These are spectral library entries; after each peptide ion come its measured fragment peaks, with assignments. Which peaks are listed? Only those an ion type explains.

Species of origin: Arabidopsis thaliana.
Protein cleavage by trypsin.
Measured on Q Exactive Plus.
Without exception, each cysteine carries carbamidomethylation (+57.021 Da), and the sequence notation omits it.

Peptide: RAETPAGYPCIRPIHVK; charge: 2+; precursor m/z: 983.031
110.071/7% "imm H"
129.101/3% "y1-H2O"
147.112/2% "y1"
228.145/4% "b2"
348.201/2% "internal-PIH"
357.185/33% "b3"
383.240/6% "y3"
458.237/13% "b4"
593.378/16% "y5"
683.350/2% "b7"
686.837/2% "b12 2+"
846.422/3% "b8"
851.938/2% "b15-NH3 2+"
860.449/13% "b15 2+"
862.557/2% "y7"
895.986/6% "y16-H2O 2+"
896.470/7% "y16-NH3 2+"
909.959/11% "b16 2+"
974.034/19% "precursor-H2O 2+"
974.524/100% "precursor-NH3 2+"
1119.648/7% "y9"
1355.656/3% "b12-NH3"
1507.802/6% "y13"
1565.793/3% "b14-NH3"
1608.859/7% "y14"
P(correct): 0.99

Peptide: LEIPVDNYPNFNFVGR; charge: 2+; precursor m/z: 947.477
120.080/31% "imm F"
136.075/69% "imm Y"
169.133/32% "internal-PV-CO"
175.119/20% "y1"
183.149/9% "internal-IP-CO"
197.127/20% "internal-PV"
211.143/9% "internal-IP"
212.101/9% "internal-PN"
215.140/25% "a2"
230.074/11% "internal-DN"
232.138/19% "y2"
243.132/95% "b2"
312.153/27% "internal-PVD"
329.143/16% "internal-VDN"
331.203/9% "y3"
426.197/17% "internal-PVDN"
589.259/19% "internal-PVDNY"
592.323/11% "y5"
761.362/8% "y13-NH3 2+"
769.863/20% "y13 2+"
950.479/100% "y8"
1113.557/16% "y9"
1227.591/24% "y10"
1342.584/20% "y11"
1538.710/36% "y13"
P(correct): 0.99

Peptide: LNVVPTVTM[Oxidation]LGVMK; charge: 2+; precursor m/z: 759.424
129.102/7% "y1-H2O"
130.086/2% "y1-NH3"
147.111/4% "y1"
171.111/2% "internal-LG"
171.149/3% "internal-VV-CO"
173.126/2% "internal-TV-CO"
183.111/4% "internal-TV-H2O"
186.123/3% "internal-NV-CO"
197.126/2% "internal-VP"
199.107/3% "internal-PT"
199.141/2% "internal-VV"
200.137/3% "a2"
201.122/3% "internal-TV"
211.107/5% "b2-NH3"
214.116/4% "internal-NV"
228.133/100% "b2"
278.153/2% "y2"
299.208/5% "a3"
313.185/5% "internal-NVV"
327.202/79% "b3"
398.270/5% "a4"
426.271/6% "b4"
434.236/3% "y4"
546.251/2% "internal-PTVTM[Oxidation]"
546.787/5% "y10 2+"
659.342/2% "internal-PTVTM[Oxidation]L"
694.355/2% "y6"
795.403/5% "y7"
995.515/3% "y9"
1074.573/2% "y10-H2O"
1092.566/42% "y10"
1191.636/4% "y11"
P(correct): 0.99

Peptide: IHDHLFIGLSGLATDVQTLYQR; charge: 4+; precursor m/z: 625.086
101.071/12% "imm Q"
110.071/17% "imm H"
120.080/73% "imm F"
136.076/100% "imm Y"
143.118/39% "internal-IG-CO"
171.111/15% "internal-IG"
175.117/48% "y1"
201.122/7% "internal-LS"
217.080/11% "internal-TD"
258.141/11% "internal-GLS"
292.125/11% "internal-YQ"
303.175/16% "y2"
466.240/55% "y3"
503.235/6% "b4"
579.322/30% "y4"
586.810/18% "b11-H2O 2+"
595.816/21% "b11 2+"
616.316/17% "b5"
680.361/63% "y5"
763.379/18% "b6"
790.405/13% "y6-H2O"
791.397/13% "y6-NH3"
808.417/44% "y6"
876.471/26% "b7"
907.490/6% "y7"
933.473/13% "b8"
1046.560/12% "b9"
P(correct): 0.99